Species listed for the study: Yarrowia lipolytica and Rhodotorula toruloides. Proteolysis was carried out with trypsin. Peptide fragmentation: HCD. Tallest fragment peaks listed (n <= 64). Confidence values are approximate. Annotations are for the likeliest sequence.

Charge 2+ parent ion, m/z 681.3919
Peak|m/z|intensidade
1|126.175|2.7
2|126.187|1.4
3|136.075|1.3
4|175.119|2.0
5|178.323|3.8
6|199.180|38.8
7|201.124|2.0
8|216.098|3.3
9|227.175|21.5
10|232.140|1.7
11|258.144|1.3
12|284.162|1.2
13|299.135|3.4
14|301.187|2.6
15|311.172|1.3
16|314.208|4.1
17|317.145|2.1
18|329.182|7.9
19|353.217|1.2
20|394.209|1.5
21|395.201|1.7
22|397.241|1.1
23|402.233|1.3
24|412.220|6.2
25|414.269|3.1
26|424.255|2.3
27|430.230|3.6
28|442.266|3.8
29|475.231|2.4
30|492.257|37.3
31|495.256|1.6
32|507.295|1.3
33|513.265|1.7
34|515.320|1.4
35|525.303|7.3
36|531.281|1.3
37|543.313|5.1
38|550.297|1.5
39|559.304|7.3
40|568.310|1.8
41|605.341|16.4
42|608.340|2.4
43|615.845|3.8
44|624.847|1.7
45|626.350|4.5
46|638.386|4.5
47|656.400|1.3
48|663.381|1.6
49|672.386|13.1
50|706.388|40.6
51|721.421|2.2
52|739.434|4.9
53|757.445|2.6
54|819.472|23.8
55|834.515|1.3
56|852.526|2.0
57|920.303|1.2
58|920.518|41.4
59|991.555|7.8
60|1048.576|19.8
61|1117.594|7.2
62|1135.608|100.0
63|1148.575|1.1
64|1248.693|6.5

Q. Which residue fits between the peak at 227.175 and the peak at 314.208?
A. They sit 87.033 apart, and that matches serine (S) (residue mass 87.032).

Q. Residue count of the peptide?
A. The peptide has 13 residues.

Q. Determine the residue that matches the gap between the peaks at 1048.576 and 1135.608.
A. gap=87.032; residue=serine (S); residue mass=87.032

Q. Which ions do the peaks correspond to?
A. {"175.119": "y1 +R", "232.140": "y2 +G", "395.201": "y3 +Y", "492.257": "y4 +P", "605.341": "y5 +L", "706.388": "y6 +T", "819.472": "y7 +L", "920.518": "y8 +T", "991.555": "y9 +A", "1048.576": "y10 +G", "1135.608": "y11 +S", "568.310": "y11++", "1248.693": "y12 +L", "624.847": "y12++", "227.175": "b2 +IL", "314.208": "b3 +S", "442.266": "b5 +GA", "543.313": "b6 +T", "656.400": "b7 +L", "757.445": "b8 +T", "475.231": "y4-NH3", "1117.594": "y11-H2O", "559.304": "y11-H2O++", "615.845": "y12-H2O++", "353.217": "b4-H2O", "424.255": "b5-H2O", "525.303": "b6-H2O", "638.386": "b7-H2O", "739.434": "b8-H2O", "852.526": "b9-H2O", "199.180": "a2", "414.269": "a5", "515.320": "a6", "672.386": "precursor-H2O++", "201.124": "int(LS)", "216.098": "int(SGA)", "258.144": "int(LSG)", "317.145": "int(SGAT)", "329.182": "int(LSGA)", "136.075": "immonium Y"}

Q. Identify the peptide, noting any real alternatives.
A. ILSGATLTLPYGR, high, 99%

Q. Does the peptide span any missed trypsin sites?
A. Missed sites: 0.